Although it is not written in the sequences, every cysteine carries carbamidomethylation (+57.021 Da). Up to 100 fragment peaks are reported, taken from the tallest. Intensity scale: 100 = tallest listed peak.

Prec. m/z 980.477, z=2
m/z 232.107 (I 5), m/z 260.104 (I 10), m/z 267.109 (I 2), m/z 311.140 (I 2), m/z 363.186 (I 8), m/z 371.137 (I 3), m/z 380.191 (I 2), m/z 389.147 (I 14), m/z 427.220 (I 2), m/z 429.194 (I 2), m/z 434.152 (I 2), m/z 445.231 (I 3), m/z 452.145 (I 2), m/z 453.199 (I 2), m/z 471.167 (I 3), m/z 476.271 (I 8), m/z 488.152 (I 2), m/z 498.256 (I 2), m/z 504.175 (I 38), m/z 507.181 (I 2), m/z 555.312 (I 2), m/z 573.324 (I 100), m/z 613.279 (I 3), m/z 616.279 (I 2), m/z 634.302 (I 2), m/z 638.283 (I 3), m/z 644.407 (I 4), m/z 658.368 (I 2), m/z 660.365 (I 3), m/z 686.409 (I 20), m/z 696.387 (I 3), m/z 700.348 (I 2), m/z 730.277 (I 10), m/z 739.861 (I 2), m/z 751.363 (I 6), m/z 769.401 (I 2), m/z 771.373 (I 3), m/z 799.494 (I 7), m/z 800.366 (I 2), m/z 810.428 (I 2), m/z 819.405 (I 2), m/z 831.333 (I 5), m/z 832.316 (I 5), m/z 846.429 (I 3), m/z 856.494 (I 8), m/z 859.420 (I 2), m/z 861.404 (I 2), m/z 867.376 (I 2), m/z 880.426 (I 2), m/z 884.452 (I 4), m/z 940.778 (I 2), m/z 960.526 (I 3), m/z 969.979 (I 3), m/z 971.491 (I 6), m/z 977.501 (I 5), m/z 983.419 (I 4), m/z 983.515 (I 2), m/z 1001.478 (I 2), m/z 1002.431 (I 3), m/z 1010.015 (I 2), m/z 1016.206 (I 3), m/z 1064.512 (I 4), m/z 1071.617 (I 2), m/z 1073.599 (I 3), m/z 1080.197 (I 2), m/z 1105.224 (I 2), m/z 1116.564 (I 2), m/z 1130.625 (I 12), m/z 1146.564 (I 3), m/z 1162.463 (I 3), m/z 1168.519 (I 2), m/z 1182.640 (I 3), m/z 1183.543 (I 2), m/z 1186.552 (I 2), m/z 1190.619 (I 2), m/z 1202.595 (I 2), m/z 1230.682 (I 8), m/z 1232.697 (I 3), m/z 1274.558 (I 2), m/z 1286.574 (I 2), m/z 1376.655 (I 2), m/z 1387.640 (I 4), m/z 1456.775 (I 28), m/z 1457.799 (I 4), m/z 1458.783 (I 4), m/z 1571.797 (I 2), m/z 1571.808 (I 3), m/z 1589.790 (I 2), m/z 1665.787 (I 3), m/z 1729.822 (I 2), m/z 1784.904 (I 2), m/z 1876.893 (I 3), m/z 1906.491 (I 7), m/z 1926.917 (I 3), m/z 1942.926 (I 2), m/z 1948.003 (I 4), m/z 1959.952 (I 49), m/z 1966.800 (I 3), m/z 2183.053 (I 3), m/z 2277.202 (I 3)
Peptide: CVEDPETGLCLLPLTDK (confidence 0.99)
Mods: only the fixed ones | Formula: C83H138N20O30S2 | Bonds covered: 10 of 16 | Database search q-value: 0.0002 | Species: Homo sapiens | Order not fixed by the main ion series: C1-V2, P5-E6, G8-C10, T15-K17
Fragment annotation: 232.107: a(2), 260.104: b(2), 363.186: y(3), 371.137: b(3)-H2O, 389.147: b(3), 427.220: int(PLTD), 476.271: y(4), 498.256: int(PETGL), 504.175: b(4), 555.312: y(5)-H2O, 573.324: y(5), 686.409: y(6), 730.277: b(6), 799.494: y(7), 831.333: b(7), 983.419: b(9)-H2O, 1230.682: y(11), 1274.558: b(11), 1387.640: b(12), 1456.775: y(13), 1571.797: y(14), 1959.952: prec

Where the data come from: Source organism: Homo sapiens. Proteolytic enzyme: trypsin. The mass spectrometer was timsTOF Pro. Fragment m/z values are singly charged equivalents where a charge could be assigned, and as recorded otherwise.